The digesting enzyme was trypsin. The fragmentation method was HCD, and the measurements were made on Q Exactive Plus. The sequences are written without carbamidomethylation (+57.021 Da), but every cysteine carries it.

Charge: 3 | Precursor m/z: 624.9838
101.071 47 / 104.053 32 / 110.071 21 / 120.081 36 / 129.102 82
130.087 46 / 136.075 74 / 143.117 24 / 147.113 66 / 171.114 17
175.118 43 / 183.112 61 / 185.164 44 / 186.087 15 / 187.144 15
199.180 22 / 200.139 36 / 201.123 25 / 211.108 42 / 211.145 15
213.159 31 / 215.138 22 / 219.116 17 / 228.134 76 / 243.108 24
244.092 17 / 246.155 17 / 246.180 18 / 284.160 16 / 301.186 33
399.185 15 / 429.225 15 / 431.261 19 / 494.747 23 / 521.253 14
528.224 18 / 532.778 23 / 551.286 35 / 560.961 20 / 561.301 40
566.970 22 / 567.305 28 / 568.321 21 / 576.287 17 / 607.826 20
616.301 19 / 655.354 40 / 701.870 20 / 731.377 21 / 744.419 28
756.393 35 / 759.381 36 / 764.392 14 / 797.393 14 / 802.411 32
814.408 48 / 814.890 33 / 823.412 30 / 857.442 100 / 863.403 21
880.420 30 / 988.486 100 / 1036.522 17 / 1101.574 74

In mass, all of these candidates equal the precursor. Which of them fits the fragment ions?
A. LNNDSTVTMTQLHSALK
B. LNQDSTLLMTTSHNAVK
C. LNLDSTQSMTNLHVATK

Option B. The counts of b and y ions that match are 4 for A, 18 for B and 6 for C.

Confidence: fairly high
Peaks accounted for:
988.486	y9
857.442	y8
129.102	y1-18
228.134	b2
1101.574	y10
147.113	y1
814.408	y15-18(2+)
101.071	immonium Q
130.087	y1-17
211.108	b2-17
655.354	y6
200.139	a2
759.381	y14(2+)
756.393	y7
551.286	y10(2+)
814.890	y15-17(2+)
104.053	immonium M
823.412	y15(2+)
880.420	y16(2+)
243.108	internal NQ
143.117	internal AV-28
494.747	y9(2+)
215.138	internal TL
110.071	immonium H
568.321	y5
701.870	y13(2+)
607.826	y11(2+)
431.261	y4
246.180	y2
171.114	internal AV
244.092	internal QD
186.087	internal NA
187.144	internal TL-28
429.225	y8(2+)